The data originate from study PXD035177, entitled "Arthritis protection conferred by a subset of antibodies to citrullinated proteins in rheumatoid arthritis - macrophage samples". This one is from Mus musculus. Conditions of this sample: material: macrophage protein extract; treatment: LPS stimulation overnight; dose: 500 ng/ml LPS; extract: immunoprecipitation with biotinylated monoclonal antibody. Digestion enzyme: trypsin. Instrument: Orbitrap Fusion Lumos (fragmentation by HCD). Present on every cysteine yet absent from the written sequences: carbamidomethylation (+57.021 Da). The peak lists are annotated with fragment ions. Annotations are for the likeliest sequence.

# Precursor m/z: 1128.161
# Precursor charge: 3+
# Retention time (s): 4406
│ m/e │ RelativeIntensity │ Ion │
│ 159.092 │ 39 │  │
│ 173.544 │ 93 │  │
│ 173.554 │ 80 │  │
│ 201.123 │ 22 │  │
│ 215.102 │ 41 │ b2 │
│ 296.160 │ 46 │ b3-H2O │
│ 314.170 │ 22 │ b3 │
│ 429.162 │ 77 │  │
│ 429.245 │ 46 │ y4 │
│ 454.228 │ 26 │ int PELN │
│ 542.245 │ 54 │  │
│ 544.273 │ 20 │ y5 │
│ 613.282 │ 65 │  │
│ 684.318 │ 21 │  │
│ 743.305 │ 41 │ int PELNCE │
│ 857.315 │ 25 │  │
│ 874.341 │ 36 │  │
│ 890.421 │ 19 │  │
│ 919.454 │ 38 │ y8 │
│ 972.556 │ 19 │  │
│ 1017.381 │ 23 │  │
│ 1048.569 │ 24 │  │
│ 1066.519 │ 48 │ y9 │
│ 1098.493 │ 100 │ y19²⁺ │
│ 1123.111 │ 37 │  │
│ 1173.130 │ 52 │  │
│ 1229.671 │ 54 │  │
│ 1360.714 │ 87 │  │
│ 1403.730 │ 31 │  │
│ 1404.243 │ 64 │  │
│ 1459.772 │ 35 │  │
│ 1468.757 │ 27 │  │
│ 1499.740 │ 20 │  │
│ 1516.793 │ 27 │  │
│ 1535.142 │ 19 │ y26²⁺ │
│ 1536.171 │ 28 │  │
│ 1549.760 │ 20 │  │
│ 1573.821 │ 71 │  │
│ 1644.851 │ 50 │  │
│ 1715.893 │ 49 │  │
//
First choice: (+42.01)-ATVPELNCEMPPFDSDENDLFFEVDGPQK
P(correct): 0.90
Theoretical neutral mass: 3381.4693 Da
Cleavages seen: 7 of 28
Organism: Mus musculus
Neutral mass: 3381.461 Da
Order not fixed by the main ion series: A1-T2, P4-M10, P11-L20, F22-V24, G26-K29